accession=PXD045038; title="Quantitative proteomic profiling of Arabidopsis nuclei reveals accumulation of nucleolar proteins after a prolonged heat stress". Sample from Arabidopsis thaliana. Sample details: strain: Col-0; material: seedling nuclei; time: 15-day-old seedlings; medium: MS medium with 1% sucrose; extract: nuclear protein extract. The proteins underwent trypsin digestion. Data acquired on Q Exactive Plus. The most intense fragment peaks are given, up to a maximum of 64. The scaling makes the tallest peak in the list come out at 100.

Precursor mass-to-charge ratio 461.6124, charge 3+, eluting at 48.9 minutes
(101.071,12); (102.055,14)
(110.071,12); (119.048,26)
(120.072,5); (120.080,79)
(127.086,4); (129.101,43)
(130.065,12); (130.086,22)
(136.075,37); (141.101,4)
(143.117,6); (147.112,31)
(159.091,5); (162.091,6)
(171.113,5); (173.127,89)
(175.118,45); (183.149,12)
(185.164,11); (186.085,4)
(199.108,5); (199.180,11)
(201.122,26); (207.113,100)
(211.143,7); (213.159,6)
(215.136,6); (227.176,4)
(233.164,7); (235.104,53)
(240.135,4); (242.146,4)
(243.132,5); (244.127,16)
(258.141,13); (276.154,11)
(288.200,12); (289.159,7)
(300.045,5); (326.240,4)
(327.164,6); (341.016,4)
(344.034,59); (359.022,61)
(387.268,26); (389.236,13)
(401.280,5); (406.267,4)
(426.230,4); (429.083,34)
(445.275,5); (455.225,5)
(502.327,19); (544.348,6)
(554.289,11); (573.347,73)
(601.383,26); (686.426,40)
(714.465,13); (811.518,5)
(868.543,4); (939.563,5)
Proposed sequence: TVSGVAGPLVILEK, probability 0.99
Modified residues: none; Molecular formula: C63H111N15O19; Calculated mass: 1381.8181 Da; Precursor error: -1.9 ppm; Bond coverage: 10 of 13; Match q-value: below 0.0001; Precursor neutral mass: 1381.815 Da; Residues whose order the peaks leave open: T1-V2, S3-V5
Annotation: imm. E = 102.055; y1-H2O = 129.101; y2-NH3^2+ = 130.065; y1-NH3 = 130.086; y1 = 147.112; a2 = 173.127; b2 = 201.122; internal-VSG = 244.127; y2-H2O = 258.141; y2 = 276.154; internal-LVI = 326.240; b4-H2O = 327.164; y3 = 389.236; y7^2+ = 406.267; b5-H2O = 426.230; y4 = 502.327; b7-H2O = 554.289; y5 = 601.383; y6 = 714.465; y7 = 811.518; y8 = 868.543; y9 = 939.563